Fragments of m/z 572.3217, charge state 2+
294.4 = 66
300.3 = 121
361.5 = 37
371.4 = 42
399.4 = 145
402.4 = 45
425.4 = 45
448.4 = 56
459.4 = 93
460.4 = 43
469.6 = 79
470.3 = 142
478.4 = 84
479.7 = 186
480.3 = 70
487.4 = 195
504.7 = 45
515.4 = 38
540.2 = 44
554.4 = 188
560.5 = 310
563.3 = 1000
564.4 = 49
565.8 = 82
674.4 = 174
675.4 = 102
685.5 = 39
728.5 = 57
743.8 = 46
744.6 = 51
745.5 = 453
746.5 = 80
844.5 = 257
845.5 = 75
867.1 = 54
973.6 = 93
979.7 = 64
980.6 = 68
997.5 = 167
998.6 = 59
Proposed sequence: GLEVANTGAAIK
Estimated probability: 99%
Mods: none
Formula: C49H86N14O17
Calculated mass: 1142.6295 Da
Error: -0.6 ppm
Share of listed intensity explained: 75%
Bonds covered: 8 of 11
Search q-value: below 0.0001
Residues the ladder does not order: G1-L2, A9-I11
Labelled peaks:
402.4 y4
459.4 y5
560.5 y6
674.4 y7
745.5 y8
844.5 y9
973.6 y10
487.4 y10^2
300.3 b3
399.4 b4
470.3 b5
685.5 b7
997.5 b11
728.5 y8-NH3
478.4 y10-H2O^2
979.7 b11-H2O
980.6 b11-NH3
371.4 a4
563.3 parent-H2O^2
746.5 y8 M+1
845.5 y9 M+1
998.6 b11 M+1

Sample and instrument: The study covers Bathymodiolus thermophilus and Bathymodiolus azoricus. Experimental condition: material: gill tissue. Digest: trypsin. Fragment m/z values are accurate only to about 0.5.